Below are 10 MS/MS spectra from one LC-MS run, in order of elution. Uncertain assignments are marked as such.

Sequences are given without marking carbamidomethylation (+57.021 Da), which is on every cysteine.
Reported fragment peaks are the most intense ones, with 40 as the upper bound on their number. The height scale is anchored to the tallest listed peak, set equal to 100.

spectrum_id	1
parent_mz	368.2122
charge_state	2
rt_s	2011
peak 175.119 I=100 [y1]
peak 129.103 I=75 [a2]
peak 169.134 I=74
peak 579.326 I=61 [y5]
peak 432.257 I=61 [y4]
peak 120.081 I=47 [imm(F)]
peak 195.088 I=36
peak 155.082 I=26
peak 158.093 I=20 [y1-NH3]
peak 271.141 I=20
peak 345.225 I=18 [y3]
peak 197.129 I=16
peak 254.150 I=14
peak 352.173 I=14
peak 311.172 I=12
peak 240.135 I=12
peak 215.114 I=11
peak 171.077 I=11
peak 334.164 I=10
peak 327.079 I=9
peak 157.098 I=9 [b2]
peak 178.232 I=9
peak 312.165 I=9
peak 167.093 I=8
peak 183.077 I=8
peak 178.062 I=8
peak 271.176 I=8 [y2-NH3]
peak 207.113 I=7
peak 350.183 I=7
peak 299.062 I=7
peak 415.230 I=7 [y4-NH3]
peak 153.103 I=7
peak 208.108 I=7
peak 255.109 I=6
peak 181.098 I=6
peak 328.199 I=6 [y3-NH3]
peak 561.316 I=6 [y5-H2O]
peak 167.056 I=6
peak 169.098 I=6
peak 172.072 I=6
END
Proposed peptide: GVFSGLR
ID confidence: 75%
Alternative assignments: other, 25%

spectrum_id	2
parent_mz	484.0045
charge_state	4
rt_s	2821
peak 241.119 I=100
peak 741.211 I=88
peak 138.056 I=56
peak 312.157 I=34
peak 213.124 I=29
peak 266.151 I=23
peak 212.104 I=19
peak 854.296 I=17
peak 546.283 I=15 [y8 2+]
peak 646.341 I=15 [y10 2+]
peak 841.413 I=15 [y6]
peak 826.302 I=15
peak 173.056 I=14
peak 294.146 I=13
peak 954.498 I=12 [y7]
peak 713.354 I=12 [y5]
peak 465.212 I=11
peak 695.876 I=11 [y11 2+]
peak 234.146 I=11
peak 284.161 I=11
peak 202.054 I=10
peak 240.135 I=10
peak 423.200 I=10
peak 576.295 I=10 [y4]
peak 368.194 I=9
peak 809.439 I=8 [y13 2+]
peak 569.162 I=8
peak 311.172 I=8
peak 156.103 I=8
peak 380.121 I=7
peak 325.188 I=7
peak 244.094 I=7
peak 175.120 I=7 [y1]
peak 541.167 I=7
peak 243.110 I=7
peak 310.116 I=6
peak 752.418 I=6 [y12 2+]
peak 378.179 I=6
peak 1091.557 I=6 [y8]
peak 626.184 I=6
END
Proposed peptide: AM(+15.99)PNLVSLHLQHCQIR
ID confidence: 99%
Alternative assignments: -
Share of listed intensity explained: 17% | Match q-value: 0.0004

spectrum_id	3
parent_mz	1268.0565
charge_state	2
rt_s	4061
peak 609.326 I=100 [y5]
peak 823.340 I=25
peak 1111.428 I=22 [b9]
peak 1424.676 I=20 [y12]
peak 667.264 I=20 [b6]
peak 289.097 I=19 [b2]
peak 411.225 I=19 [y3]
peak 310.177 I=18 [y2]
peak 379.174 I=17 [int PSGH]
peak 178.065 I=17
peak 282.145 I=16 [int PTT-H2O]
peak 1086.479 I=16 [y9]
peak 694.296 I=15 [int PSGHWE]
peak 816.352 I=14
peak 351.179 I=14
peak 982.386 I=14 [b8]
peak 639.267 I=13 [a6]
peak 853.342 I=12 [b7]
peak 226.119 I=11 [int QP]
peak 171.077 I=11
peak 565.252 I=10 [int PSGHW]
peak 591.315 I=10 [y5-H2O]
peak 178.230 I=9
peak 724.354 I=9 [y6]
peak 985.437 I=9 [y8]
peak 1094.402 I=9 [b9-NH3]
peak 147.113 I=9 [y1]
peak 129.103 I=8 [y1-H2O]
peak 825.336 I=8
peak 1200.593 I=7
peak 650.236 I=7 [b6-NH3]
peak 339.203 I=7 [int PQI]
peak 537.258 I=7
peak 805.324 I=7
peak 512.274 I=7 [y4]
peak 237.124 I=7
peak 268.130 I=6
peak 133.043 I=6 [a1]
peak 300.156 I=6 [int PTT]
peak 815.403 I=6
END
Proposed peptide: CQPSGHWEEPQITCTDPTTYK
ID confidence: 99%
Alternative assignments: -
Share of listed intensity explained: 76% | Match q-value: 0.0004

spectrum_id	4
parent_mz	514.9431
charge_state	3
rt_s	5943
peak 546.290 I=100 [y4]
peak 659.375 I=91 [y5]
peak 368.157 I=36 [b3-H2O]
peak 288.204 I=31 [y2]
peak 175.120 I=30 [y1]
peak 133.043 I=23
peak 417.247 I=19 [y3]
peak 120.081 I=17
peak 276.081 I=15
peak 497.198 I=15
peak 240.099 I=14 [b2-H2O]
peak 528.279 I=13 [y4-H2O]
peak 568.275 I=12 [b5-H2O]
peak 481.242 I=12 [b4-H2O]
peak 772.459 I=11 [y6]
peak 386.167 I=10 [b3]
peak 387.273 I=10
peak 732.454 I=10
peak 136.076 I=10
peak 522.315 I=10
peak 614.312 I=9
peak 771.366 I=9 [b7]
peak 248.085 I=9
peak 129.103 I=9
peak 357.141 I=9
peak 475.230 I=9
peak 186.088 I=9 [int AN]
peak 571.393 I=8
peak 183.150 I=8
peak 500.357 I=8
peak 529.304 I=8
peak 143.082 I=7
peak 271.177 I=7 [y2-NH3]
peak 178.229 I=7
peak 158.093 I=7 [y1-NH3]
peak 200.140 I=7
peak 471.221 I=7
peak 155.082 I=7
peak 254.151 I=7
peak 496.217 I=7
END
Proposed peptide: EQQLSANIIEELR
ID confidence: 99%
Alternative assignments: -
Share of listed intensity explained: 64% | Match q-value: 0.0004

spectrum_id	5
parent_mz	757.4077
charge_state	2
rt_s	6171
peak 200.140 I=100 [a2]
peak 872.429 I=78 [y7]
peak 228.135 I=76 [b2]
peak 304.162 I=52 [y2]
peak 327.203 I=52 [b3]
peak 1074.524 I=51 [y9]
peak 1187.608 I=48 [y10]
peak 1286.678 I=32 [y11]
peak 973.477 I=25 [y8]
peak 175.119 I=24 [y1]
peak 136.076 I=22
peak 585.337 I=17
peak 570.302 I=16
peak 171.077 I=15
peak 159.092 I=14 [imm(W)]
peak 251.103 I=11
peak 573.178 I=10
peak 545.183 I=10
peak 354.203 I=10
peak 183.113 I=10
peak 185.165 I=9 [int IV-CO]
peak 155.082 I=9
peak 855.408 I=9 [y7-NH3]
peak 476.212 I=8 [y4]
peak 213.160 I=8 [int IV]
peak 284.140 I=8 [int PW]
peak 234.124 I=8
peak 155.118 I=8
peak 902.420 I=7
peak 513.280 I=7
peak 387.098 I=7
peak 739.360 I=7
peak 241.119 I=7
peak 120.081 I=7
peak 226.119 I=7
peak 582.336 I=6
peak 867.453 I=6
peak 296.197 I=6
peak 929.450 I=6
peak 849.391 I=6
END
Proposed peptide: NIVLTTPWIGDER
ID confidence: 99%
Alternative assignments: -
Share of listed intensity explained: 73% | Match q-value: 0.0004

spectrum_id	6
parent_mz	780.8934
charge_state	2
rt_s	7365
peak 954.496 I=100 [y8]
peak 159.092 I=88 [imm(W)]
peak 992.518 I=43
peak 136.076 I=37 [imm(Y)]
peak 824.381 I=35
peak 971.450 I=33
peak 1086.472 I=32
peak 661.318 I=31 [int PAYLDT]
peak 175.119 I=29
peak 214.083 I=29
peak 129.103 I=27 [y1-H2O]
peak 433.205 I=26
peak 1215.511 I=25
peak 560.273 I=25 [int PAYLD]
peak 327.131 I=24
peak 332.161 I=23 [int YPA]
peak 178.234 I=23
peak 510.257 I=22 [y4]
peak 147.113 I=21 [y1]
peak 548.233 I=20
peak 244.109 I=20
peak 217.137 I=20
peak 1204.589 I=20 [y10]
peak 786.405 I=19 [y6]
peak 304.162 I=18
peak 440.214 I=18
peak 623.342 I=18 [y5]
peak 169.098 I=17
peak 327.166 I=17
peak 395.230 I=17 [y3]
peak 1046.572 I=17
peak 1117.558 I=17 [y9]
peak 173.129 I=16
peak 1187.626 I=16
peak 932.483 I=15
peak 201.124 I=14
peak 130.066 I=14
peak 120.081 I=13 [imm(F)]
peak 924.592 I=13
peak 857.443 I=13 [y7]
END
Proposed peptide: IGWSYPAYLDTFK
ID confidence: 99%
Alternative assignments: -
Share of listed intensity explained: 48% | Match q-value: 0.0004

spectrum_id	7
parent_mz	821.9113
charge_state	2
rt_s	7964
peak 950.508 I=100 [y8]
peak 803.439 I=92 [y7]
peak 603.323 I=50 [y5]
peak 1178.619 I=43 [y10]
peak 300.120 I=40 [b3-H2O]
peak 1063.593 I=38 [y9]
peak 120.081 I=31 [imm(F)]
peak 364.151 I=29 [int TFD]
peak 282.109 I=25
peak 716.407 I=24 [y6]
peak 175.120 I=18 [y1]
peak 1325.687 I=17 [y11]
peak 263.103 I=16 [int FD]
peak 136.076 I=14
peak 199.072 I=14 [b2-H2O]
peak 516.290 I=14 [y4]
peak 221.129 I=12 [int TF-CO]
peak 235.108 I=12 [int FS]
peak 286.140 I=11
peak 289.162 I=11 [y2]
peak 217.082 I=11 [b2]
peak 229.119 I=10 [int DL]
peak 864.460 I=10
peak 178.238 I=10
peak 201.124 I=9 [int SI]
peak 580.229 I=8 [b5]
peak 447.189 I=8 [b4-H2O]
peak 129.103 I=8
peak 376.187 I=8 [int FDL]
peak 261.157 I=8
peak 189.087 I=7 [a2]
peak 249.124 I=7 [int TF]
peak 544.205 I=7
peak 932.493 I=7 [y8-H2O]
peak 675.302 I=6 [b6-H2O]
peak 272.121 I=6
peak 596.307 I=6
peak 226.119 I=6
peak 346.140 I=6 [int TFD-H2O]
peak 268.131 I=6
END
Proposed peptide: DTTFDLFSISNINR
ID confidence: 99%
Alternative assignments: -
Share of listed intensity explained: 85% | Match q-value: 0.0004

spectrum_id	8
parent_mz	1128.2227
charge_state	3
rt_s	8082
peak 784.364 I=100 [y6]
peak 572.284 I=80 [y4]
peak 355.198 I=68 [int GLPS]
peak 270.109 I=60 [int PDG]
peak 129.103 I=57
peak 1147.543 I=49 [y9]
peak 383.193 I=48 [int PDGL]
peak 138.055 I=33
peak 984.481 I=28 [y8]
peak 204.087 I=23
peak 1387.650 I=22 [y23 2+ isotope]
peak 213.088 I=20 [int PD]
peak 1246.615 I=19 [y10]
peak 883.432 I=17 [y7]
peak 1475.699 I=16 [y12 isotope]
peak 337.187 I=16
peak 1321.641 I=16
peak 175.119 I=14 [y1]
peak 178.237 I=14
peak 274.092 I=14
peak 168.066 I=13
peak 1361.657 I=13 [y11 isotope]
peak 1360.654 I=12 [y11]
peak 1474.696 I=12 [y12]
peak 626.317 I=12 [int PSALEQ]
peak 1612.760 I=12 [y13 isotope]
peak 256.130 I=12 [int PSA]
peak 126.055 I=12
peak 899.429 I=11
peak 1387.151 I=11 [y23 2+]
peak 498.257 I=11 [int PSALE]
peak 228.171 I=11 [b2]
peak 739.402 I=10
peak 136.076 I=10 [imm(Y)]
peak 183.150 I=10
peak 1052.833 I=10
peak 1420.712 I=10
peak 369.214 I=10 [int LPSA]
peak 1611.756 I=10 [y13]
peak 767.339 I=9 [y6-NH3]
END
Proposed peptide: KVPDGLPSALEQLYMEHNNVYTVPDSYFR
ID confidence: 90%
Alternative assignments: -
Share of listed intensity explained: 73% | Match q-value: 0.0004

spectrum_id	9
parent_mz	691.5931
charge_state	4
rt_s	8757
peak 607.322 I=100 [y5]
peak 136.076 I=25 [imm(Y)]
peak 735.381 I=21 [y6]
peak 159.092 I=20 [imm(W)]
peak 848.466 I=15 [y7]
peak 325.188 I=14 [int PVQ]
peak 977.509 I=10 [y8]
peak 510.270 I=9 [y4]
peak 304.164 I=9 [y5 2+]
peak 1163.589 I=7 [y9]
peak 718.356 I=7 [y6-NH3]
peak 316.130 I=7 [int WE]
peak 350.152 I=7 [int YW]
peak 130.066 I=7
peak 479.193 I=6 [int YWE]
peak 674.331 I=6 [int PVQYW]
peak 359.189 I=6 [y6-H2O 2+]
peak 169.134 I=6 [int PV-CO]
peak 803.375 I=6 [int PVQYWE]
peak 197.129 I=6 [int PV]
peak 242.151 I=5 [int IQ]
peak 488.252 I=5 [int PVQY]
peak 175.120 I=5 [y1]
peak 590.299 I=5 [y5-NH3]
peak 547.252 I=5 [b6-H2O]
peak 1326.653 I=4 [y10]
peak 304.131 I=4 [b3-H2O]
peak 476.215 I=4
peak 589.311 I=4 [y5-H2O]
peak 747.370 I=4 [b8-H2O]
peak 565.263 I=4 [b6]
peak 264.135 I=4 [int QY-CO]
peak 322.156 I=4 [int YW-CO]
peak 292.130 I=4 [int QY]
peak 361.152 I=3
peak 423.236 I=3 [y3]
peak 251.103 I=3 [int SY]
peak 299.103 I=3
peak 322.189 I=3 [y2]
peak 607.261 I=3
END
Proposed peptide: ASYSGVSLFSNPVQYWEIQPSTFR
ID confidence: 90%
Alternative assignments: -
Share of listed intensity explained: 94% | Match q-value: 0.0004

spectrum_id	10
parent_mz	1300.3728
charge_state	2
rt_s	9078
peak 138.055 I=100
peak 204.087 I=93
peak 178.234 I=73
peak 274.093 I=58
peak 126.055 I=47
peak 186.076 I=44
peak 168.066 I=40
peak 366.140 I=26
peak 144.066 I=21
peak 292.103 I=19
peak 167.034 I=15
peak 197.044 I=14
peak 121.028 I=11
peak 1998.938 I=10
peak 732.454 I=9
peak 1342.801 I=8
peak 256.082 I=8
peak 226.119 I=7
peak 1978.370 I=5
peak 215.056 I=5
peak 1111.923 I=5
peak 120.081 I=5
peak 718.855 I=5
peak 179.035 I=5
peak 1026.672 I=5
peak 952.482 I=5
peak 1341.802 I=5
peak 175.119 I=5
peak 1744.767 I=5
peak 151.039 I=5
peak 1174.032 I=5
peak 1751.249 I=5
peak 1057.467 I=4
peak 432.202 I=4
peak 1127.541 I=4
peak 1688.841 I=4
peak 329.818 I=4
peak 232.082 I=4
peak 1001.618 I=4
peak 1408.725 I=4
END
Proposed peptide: none found

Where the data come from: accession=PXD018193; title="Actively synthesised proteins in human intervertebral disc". Sample source (organism): Homo sapiens. Disc explants cultured 7 days in hypoxia with Arg6/Lys4 SILAC medium; pulverised, GuHCl extraction, ethanol precipitation, TCEP/iodoacetamide, Trypsin/LysC digestion; nanoLC C18 50 cm, Orbitrap Fusion Lumos positive DDA HCD. Conditions of this sample: material: annulus fibrosus; clinical group: adolescent idiopathic scoliosis (young, non-degenerated); treatment: ex vivo explant culture with heavy arginine and lysine in hypoxia (1% oxygen); time: 7 days; medium: arginine- and lysine-free alpha-MEM with 10% dialysed FBS, Arg6 and Lys4. Protease used: trypsin. Tandem mass spectra were obtained on Orbitrap Fusion Lumos by means of HCD fragmentation.